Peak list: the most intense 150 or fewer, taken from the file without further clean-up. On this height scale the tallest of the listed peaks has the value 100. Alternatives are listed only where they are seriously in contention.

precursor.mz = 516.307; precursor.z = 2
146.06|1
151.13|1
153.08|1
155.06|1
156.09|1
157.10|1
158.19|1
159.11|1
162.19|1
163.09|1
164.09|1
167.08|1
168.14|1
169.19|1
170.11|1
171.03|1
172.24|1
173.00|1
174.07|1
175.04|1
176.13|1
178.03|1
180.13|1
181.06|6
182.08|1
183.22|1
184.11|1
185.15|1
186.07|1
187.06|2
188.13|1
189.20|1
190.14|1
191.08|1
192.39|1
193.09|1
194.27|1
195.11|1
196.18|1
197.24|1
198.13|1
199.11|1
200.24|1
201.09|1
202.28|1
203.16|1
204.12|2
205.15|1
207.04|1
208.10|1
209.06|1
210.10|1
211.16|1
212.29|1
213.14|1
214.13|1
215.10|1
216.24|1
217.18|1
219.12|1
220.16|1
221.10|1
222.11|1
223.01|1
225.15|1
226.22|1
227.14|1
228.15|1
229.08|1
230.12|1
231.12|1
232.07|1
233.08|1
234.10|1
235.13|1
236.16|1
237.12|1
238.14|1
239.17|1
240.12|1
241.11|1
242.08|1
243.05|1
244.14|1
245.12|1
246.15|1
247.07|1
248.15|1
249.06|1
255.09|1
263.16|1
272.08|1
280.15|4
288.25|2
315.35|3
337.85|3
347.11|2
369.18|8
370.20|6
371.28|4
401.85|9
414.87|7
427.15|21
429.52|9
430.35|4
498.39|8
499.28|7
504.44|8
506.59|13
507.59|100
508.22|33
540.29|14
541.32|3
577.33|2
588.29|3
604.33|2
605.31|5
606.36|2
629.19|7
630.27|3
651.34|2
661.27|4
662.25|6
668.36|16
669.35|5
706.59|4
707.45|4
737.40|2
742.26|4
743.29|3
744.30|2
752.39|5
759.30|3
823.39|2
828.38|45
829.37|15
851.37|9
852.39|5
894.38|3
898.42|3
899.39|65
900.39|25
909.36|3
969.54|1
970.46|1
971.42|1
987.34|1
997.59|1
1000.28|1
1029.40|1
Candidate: K[+4.0251]AC[+57.0215]QIFVR[+6.0201]
ID confidence: 99%
PTMs: a SILAC label on K1, carbamidomethylation on C3 and a heavy SILAC label on R8
Elemental formula: C39[13C]6H72[2H]4N14O11S
Monoisotopic mass: 1030.5991 Da
Backbone bonds with an ion: 7 of 7
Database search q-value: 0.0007
Source protein: Heterogeneous nuclear ribonucleoprotein M (HNRNPM, P52272)
Species: Homo sapiens
Peaks accounted for: y1 (181.06); y2 (280.15); b3-NH3 (347.11); y3 (427.15); precursor-H2O²⁺ (507.59); precursor-NH3²⁺ (508.22); y4 (540.29); y4 iso1 (541.32); b5-NH3 (588.29); b5 (605.31); b5 iso1 (606.36); y5-NH3 (651.34); y5 (668.36); y5 iso1 (669.35); b6 (752.39); y6 (828.38); y6 iso1 (829.37); b7 (851.37); b7 iso1 (852.39); y7 (899.39); y7 iso1 (900.39)

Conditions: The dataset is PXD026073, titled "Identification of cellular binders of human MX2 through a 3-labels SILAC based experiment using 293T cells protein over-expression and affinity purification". The sample material stems from Homo sapiens. The sample: strain: 293T; material: cell lysate; extract: streptavidin affinity purification. Enzyme used for proteolysis: trypsin. The experiment used LTQ Orbitrap Velos as its mass spectrometer. Fragment tolerance: 0.5 m/z.